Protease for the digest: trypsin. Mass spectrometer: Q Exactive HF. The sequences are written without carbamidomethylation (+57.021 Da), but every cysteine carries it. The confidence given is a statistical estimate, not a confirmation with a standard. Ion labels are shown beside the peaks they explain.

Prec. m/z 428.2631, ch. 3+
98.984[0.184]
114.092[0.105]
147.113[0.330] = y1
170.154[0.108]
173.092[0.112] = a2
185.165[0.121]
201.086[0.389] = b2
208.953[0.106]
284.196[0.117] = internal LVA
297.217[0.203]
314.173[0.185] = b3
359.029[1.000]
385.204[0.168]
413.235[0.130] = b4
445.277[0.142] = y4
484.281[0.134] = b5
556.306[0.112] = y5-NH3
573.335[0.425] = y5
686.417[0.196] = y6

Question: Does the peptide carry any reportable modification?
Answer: The answer is no.

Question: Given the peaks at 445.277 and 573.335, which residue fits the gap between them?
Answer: That is a gap of 128.058, so it matches glutamine (Q) (residue mass 128.059).

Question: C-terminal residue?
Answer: Lysine, i.e. K.

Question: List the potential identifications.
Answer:
1) AELVALIQNAIK 99%

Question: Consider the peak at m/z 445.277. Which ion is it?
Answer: m/z 445.277 corresponds to y4, i.e. the last 4 residues (NAIK), charge 1+.